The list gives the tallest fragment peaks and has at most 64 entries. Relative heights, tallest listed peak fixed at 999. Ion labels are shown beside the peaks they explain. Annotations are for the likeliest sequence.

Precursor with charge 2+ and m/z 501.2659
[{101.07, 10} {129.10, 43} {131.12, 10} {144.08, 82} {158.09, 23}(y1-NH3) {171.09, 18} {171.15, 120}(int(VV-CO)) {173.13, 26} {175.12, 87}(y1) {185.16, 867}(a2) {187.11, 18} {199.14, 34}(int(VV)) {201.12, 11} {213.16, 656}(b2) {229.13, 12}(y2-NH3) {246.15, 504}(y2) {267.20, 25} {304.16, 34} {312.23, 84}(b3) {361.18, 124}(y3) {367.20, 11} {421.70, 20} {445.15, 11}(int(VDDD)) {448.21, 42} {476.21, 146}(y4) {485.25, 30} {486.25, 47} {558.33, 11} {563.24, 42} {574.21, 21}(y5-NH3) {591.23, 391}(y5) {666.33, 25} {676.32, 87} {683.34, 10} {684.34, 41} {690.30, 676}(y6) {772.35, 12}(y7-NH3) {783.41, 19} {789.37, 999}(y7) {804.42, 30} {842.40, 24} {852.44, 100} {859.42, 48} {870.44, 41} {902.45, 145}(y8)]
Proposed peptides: {"VLVVDDDAR": "99%"}
Chemical formula: C42H72N12O16
Backbone bonds with an ion: 8 of 8
From protein: DNA-binding dual transcriptional regulator OmpR (VC_2714, Q9KNL8)
Organism: Vibrio cholerae
Order not fixed by the main ion series: none

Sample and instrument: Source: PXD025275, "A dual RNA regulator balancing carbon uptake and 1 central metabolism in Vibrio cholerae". The analysed material came from Vibrio cholerae O1 biovar El Tor str. N16961. Anti-FLAG co-immunoprecipitation from mid-log LB cultures; SP3 cleanup, reduction, alkylation, trypsin digestion; nanoLC on Acclaim PepMap C18 (50 cm) coupled to Q Exactive Plus; Proteome Discoverer SequestHT search. Experimental condition: material: cell lysate immunoprecipitate; genotype: wild type with SPA-tagged vcdP over-expression plasmid; treatment: anti-FLAG pull-down; medium: LB; time: mid-log phase. The proteins were cleaved with trypsin. The instrument was Q Exactive Plus, and the fragmentation method was HCD.